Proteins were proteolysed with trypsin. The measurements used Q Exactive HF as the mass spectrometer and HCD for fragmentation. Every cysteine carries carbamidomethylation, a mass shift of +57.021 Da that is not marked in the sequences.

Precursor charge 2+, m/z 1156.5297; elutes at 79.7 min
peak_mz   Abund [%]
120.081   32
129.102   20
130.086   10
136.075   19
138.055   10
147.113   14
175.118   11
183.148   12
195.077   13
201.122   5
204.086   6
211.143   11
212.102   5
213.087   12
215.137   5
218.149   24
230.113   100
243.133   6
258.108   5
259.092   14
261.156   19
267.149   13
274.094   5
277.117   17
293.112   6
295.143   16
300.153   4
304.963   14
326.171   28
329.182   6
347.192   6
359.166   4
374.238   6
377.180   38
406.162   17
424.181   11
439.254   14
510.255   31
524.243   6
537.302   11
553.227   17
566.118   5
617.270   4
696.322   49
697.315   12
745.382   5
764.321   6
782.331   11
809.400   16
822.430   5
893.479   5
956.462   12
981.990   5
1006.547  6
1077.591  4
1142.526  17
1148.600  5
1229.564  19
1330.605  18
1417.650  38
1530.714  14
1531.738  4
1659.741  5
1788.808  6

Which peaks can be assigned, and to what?
120.081 imm F
129.102 y(1)-H2O
130.086 y(1)-NH3
136.075 imm Y
147.113 y(1)
201.122 y(2)-NH3
212.102 b(2)-H2O
213.087 b(2)-NH3
215.137 int EI-CO
218.149 y(2)
230.113 b(2)
243.133 int EI
259.092 int EE
267.149 int FF-CO
277.117 int FE
293.112 int EY
295.143 int FF
300.153 int IGE
329.182 y(3)-H2O
347.192 y(3)
359.166 b(3)-H2O
377.180 b(3)
406.162 int FEE
424.181 int FFE
510.255 y(4)
524.243 b(4)
553.227 int FFEE
696.322 y(6)
764.321 b(6)-H2O
782.331 b(6)
809.400 y(7)
956.462 y(8)
1142.526 y(10)
1229.564 y(11)
1330.605 y(12)
1417.650 y(13)
1530.714 y(14)
1788.808 y(16)

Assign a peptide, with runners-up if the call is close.
1. TQFFEEISTSGEFIGEYEAK [99%]

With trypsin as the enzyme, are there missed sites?
Zero.

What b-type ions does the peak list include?
b2, b3, b4 and b6.